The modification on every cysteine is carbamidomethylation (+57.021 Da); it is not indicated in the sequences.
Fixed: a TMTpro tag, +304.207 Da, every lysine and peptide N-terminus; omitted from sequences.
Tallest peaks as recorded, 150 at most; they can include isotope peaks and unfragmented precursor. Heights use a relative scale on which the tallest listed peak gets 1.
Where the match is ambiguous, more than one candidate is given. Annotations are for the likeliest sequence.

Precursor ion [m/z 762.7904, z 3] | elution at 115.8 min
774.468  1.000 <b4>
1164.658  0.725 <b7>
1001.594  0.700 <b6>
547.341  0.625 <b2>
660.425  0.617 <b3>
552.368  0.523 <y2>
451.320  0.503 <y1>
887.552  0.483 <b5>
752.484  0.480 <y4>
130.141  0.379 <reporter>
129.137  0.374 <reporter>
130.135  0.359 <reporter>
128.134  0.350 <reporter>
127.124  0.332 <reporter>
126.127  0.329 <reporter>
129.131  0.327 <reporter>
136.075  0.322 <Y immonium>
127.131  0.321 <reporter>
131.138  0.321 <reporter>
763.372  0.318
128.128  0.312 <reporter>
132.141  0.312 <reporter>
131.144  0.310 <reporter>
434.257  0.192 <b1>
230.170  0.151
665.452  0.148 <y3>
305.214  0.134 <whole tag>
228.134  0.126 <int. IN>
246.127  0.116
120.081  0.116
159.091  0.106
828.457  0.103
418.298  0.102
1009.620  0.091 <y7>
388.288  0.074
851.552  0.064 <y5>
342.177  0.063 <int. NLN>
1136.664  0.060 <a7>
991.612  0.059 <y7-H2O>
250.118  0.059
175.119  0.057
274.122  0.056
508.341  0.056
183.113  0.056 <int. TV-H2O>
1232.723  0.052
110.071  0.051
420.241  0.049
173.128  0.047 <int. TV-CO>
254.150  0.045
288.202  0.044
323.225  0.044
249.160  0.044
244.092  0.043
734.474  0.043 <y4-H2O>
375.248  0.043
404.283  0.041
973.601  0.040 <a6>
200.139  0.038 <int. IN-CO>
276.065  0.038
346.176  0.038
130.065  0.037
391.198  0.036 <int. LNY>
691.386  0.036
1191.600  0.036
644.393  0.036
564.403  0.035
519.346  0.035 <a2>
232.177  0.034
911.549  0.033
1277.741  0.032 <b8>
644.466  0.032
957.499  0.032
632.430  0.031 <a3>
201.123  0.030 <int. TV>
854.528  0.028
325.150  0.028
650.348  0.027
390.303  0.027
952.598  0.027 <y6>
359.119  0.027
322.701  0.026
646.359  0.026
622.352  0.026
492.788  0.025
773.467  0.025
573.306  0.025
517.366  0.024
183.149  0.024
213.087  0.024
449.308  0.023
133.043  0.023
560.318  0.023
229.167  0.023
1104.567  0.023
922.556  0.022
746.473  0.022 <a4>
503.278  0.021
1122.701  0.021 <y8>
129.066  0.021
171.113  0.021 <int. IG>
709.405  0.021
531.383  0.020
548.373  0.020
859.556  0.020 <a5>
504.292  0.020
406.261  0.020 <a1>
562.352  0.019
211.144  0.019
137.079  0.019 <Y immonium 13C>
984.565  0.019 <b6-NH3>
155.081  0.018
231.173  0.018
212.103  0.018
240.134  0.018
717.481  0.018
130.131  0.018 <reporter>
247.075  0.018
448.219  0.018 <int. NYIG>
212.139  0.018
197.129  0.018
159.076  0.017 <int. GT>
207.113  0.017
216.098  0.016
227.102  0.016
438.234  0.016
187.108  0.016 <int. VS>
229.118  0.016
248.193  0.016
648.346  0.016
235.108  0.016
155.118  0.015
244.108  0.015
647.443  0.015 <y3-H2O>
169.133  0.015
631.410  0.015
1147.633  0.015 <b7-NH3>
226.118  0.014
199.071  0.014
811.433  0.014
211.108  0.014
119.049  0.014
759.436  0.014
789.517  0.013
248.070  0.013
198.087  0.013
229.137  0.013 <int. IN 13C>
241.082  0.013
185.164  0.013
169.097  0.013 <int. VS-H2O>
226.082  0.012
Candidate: ELINLNYIGTVSLTK (99%)
Calculated monoisotopic mass: 2285.3492 Da
Matched intensity: 78%
Organism: Mus musculus
Stretches of unproven order: none
Probably mixed in: IEPPLGWSFEPTNVELR, 3+, precursor 763.41. Ions: 175.119 y1 | 288.202 y2 | 644.393 b3 | 828.457 y7 | 854.528 b5 | 911.549 b6 | 957.499 y8 | 1104.567 y9 | 1191.600 y10

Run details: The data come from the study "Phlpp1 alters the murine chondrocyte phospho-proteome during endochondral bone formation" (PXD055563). The sample was obtained from Mus musculus. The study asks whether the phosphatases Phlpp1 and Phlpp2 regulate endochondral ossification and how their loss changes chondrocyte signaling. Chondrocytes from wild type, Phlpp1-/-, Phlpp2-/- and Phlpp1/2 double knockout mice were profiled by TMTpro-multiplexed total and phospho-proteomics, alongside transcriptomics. Sample details: material: chondrocytes; extract: total protein (unenriched); fraction: 07. Protease: trypsin. Measurements were performed with Orbitrap Fusion Lumos as the instrument.